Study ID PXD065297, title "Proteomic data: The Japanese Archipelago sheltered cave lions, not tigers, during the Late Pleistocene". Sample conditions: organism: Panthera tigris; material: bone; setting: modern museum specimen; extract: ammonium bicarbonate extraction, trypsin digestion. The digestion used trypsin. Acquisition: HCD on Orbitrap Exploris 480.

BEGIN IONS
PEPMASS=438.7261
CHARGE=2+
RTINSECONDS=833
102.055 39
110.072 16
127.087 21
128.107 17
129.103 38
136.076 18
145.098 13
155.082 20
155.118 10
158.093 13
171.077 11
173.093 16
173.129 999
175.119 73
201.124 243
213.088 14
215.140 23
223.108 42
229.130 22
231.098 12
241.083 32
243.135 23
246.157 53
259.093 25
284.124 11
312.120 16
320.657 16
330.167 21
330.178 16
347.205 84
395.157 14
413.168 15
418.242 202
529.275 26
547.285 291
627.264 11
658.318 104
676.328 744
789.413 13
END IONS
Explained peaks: 173.129: a2, 676.328: y6, 547.285: y5, 201.124: b2, 418.242: y4, 658.318: y6-H2O, 347.205: y3, 175.119: y1, 246.157: y2, 102.055: Imm-E, 241.083: internal-EE-H2O, 529.275: y5-H2O, 259.093: internal-EE, 243.135: internal-LE, 215.140: internal-LE-CO, 229.130: y2-NH3, 330.167: b3, 155.082: internal-AT-H2O, 330.178: y3-NH3, 173.093: internal-AT, 158.093: y1-NH3, 145.098: internal-AT-CO, 789.413: y7, 231.098: internal-EE-CO
First choice: SLEEATAR
ID confidence: secure
Next best: nothing close
Molecular formula: C35H61N11O15; Monoisotopic mass: 875.4349 Da; Bond coverage: 7 of 7; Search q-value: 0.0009; From protein: Collagen type I alpha 2 chain (COL1A2, A0A8C8XMR9); Location: 24-31; Observed mass: 875.438 Da; Cleavage: one end was not made by the enzyme; Stretches of unproven order: none